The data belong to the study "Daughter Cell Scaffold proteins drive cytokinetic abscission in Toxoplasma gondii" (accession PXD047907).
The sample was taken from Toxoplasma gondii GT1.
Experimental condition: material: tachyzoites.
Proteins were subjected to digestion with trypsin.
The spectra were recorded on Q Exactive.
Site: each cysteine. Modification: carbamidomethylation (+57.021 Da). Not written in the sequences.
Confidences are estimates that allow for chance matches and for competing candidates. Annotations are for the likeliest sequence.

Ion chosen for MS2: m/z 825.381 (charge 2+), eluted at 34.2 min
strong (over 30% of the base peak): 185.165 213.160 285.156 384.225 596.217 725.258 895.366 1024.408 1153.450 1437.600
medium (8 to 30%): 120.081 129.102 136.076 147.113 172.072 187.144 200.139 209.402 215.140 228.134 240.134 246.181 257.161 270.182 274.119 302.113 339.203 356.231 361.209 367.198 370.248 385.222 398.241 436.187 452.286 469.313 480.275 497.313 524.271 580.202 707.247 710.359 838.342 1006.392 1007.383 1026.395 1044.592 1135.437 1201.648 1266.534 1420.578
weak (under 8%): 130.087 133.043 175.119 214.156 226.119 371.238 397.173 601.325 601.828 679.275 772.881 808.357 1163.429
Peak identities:
147.113 → y1
436.187 → y3
596.217 → y4
725.258 → y5
838.342 → y6
895.366 → y7
1024.408 → y8
1153.450 → y9
1266.534 → y10
1437.600 → y12
213.160 → b2
270.182 → b3
384.225 → b4
497.313 → b5
129.102 → y1-H2O
130.087 → y1-NH3
707.247 → y5-H2O
1006.392 → y8-H2O
1007.383 → y8-NH3
1135.437 → y9-H2O
1420.578 → y12-NH3
367.198 → b4-NH3
185.165 → a2
356.231 → a4
469.313 → a5
172.072 → internal GN
200.139 → internal NI-CO
228.134 → internal NI
285.156 → internal LGN
398.241 → internal LGNI
133.043 → C(cam) immonium
Best candidate: VLGNIEEGIECCEK, near certain
Mods: only the fixed ones; Chemical formula: C67H112N18O26S2; Monoisotopic mass: 1648.7437 Da; Explained intensity: 71%; Bond coverage: 11 of 13; Protein match: Tetratricopeptide repeat-containing protein (TGGT1_268870, S7WDG7); Position in protein: 590-603; Taxon: Toxoplasma gondii; Precursor neutral mass: 1648.747 Da; Order not fixed by the main ion series: V1-L2, C12-E13